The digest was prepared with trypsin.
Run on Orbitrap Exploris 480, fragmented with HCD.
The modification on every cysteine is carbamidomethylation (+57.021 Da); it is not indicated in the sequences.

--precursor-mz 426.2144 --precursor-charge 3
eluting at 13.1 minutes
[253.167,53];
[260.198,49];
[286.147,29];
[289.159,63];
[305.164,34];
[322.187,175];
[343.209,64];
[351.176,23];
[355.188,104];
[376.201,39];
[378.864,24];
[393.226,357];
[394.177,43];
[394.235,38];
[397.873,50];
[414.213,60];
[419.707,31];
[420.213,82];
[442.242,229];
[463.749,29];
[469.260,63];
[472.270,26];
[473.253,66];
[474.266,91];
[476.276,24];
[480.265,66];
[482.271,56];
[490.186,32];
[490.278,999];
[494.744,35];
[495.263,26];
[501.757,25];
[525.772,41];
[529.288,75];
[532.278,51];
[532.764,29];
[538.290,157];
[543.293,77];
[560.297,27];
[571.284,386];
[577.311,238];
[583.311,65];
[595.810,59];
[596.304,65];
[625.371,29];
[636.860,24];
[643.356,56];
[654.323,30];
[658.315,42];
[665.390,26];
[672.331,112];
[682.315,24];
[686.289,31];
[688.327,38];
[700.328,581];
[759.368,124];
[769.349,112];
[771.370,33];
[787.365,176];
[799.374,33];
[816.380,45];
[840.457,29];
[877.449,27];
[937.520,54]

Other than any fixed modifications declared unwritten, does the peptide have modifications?
No modifications to list.

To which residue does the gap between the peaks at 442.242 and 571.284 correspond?
The interval measures 129.042 and matches glutamate (E), residue mass 129.043.

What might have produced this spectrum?
LRGDEESPAFR
Confidence: high, 99%
Competing matches: none

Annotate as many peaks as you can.
b2-NH3 (253.167) | b5++ (286.147) | y5++ (289.159) | y2-NH3 (305.164) | y2 (322.187) | y3-NH3 (376.201) | y3 (393.226) | precursor-H2O+++ (420.213) | b4 (442.242) | y4-H2O (472.270) | y4-NH3 (473.253) | y4 (490.278) | a5 (543.293) | b5 (571.284) | y5 (577.311) | a6 (672.331) | b6-H2O (682.315) | b6 (700.328) | a7 (759.368) | b7-H2O (769.349) | b7 (787.365)

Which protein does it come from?
Uncharacterized protein (MXAN_7507, Q1CVG3), residues 23 to 33.

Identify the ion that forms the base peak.
Peak at m/z 490.278, assigned y4: the last 4 residues (PAFR), charge 1+.

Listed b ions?
b4, b5, b6 and b7.